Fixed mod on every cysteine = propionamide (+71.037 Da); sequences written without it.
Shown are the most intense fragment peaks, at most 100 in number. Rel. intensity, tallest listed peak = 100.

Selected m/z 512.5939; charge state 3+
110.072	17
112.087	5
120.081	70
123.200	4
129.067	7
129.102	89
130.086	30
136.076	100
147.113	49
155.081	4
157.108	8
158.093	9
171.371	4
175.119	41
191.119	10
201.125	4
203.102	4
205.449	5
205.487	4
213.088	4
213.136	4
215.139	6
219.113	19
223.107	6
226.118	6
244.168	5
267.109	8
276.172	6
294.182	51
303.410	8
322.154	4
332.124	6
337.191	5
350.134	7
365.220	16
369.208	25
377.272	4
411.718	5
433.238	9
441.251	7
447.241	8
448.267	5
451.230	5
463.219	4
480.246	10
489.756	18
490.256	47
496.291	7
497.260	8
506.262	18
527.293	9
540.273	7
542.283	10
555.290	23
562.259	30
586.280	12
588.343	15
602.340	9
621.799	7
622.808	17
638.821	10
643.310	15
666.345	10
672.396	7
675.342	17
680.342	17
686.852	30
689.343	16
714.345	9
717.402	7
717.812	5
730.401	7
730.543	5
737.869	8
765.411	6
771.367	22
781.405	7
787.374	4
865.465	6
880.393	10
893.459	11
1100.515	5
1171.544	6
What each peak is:
- y1, 147.113
- y2, 294.182
- y3, 365.220
- y4, 480.246
- y5, 643.310
- y5++, 322.154
- y6, 714.345
- y7, 771.367
- y11++, 622.808
- y12++, 686.852
- b3, 448.267
- b5, 602.340
- b6, 765.411
- b7++, 411.718
- b8, 893.459
- b8++, 447.241
- b10, 1171.544
- b10++, 586.280
- b11++, 621.799
- y1-H2O, 129.102
- y1-NH3, 130.086
- y2-H2O, 276.172
- y4-NH3, 463.219
- a8, 865.465
- int(GA), 129.067
- int(PG), 155.081
- int(AF-CO), 191.119
- int(AF), 219.113
- int(AYD), 350.134
- immonium R-NH3, 112.087
- immonium F, 120.081
- immonium Y, 136.076
Possible peptides:
1) YKRPGYGAYDAFK (secure)
Chemical formula: C73H102N18O19 | Theoretical neutral mass: 1534.7569 Da | Explained intensity: 55% | Backbone bonds with an ion: 11 of 12 | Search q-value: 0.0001 | From protein: Eukaryotic translation initiation factor 2 subunit 1 (EIF2S1, P05198) | Position in protein: 142-154 | Measured neutral mass: 1534.760 Da | Order not shown by the fragments: P4-G5

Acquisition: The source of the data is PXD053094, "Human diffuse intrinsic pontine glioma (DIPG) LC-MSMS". The sample analysed here came from Homo sapiens. The sample: material: anti-Flag immunoprecipitate from whole-cell lysate; extract: Flag affinity pull-down, SDS-PAGE gel bands. Proteins were digested with trypsin. For these measurements the instrument was Q Exactive HF and fragmentation was done by HCD.